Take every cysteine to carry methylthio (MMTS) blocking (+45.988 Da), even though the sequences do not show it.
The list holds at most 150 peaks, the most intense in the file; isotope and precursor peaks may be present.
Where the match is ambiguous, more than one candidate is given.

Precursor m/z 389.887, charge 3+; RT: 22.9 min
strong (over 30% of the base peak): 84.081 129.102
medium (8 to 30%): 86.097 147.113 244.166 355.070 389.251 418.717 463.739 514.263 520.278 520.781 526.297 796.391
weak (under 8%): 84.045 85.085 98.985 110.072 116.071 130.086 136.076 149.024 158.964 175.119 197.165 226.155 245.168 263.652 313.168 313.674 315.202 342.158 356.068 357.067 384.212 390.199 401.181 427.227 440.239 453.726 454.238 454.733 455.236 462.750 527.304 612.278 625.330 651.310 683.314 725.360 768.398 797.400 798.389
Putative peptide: KIERDPNAPK, confident, 99%
Chemical formula: C50H86N16O16
Calculated mass: 1166.6408 Da
Intensity explained: 72%
Bonds covered: 6 of 9
Protein: High mobility group protein 1 (HMO1, Q03973)
Location: 98-107
Species: Saccharomyces cerevisiae
Order not shown by the fragments: E3-D5, P6-N7
Fragment matches: Imm-K-NH3 at 84.081, y1-H2O at 129.102, y2 at 244.166, internal IERD at 514.263, y5 at 526.297, y9++ at 520.278, y1 at 147.113, b7-NH3++ at 418.717, y8++ at 463.739, Imm-L/I at 86.097, y9++ isotope at 520.781, y2-H2O at 226.155, y1-NH3 at 130.086, y3 at 315.202, y8-H2O++ at 454.733, Imm-K-NH3 isotope at 85.085, b5-NH3++ at 313.168, y2 isotope at 245.168, y5++ at 263.652, b8++ at 462.750, y5 isotope at 527.304, p-NH3+++ at 384.212, b7++ at 427.227, b5-NH3 at 625.330, y8-H2O++ isotope at 455.236, b8-NH3++ at 454.238, Imm-E-H2O at 84.045

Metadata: Organism(s): Saccharomyces cerevisiae. Conditions of this sample: material: whole cell lysate, affinity pulldown eluate; medium: YPD; time: mid-exponential phase. Enzymatic digestion was performed using trypsin. The mass spectrometer used for acquisition was Q Exactive.